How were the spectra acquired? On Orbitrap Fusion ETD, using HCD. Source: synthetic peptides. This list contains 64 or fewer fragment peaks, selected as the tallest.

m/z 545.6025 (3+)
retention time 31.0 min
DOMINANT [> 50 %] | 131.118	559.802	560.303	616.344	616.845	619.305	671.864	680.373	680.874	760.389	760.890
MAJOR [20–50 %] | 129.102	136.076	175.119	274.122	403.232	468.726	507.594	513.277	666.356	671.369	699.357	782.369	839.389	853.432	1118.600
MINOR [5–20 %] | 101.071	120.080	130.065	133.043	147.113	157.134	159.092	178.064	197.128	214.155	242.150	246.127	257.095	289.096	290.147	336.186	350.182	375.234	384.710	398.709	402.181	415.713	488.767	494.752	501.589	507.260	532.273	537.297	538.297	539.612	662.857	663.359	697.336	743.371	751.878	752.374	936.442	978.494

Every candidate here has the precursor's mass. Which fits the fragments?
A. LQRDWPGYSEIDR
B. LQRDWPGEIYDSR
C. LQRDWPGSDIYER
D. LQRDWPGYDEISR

(A)
Ion types: b and y; matched: 16 for A, 12 for B, 12 for C and 14 for D.

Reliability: 99%
Assignments: imm Q = 101.071; imm Y = 136.076; imm W = 159.092; y1 = 175.119; a2 = 214.155; b2 = 242.150; y2 = 290.147; b5++ = 350.182; b6++ = 398.709; y3 = 403.232; y8++ = 468.726; b4 = 513.277; y4 = 532.273; y5 = 619.305; a5 = 671.369; y11++ = 697.336; b5 = 699.357; y6 = 782.369; y7 = 839.389; b7 = 853.432; y8 = 936.442